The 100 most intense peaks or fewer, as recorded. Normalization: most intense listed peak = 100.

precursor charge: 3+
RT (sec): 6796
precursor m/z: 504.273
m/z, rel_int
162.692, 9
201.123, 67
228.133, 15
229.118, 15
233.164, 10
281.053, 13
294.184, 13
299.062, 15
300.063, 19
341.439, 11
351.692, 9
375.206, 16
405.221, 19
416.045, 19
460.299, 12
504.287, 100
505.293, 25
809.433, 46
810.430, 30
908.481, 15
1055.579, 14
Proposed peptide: DIVQFVPFRDFK
Confidence: 90%
Chemical formula: C73H107N17O18; Calculated mass: 1509.7980 Da; Cleavages seen: 5 of 11; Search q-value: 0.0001; Source protein: Copine-6 (Cpne6, Q9Z140); Location: 500-511; Species: Mus musculus; Stretches of unproven order: D1-I2, V3-Q4, P7-D10, F11-K12
Assignments: [(294.184, "y2+"), (809.433, "y6+"), (405.221, "y6++"), (908.481, "y7+"), (1055.579, "y8+"), (229.118, "b2+"), (201.123, "a2+"), (228.133, "internal-VQ"), (375.206, "internal-VQF"), (810.430, "y6+ isotope")]

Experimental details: This one is from Mus musculus. Protein digestion was performed with trypsin. Precursors were fragmented using HCD; instrument: Orbitrap Exploris 480.